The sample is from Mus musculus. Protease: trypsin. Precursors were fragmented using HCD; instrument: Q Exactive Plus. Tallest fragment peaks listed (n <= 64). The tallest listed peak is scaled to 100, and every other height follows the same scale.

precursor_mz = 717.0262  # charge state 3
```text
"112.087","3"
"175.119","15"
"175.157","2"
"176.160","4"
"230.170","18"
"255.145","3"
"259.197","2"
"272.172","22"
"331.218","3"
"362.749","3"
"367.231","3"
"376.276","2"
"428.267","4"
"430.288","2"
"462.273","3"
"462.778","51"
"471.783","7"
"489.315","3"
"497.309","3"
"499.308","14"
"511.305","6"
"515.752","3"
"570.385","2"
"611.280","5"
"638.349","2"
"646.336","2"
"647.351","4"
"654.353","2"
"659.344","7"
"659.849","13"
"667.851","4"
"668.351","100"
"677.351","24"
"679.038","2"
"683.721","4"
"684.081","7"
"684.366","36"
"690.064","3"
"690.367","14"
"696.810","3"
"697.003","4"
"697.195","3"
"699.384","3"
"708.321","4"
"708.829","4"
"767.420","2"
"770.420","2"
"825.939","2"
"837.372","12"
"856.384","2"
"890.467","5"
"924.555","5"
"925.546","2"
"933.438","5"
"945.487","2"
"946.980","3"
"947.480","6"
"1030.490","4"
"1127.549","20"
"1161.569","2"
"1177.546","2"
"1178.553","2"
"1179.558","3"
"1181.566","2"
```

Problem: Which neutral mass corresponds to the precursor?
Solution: It is 2148.057 Da, since (m/z − 1.00728) × 3 gives that value.

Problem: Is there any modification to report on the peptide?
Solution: Yes, modified as follows: a TMT 6/10/11-plex tag on the N-terminus, a TMT 6/10/11-plex tag on K2 and phosphorylation on S4.

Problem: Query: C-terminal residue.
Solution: Arginine (R)

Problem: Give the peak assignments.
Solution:
- y1, 175.119
- y2, 272.172
- y8, 933.438
- y9, 1030.490
- y9^2, 515.752
- y10, 1127.549
- b1, 367.231
- b2^2, 362.749
- b3^2, 428.267
- y2-17, 255.145
- b4-98, 924.555
- b4-98^2, 462.778
- b5-98^2, 511.305
- b11-98^2, 825.939
- b12-98^2, 890.467
- precursor-98^3, 684.366
- immonium R-17, 112.087
- tag ion, 230.170

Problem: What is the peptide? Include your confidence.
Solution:
#1 (tmt)-HK(tmt)MS(ph)PPPSSFNEPR	0.99

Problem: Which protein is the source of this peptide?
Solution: Ribonucleoprotein PTB-binding 1 (Raver1, Q9CW46), residues 623 to 636 (shared; other genes: 1).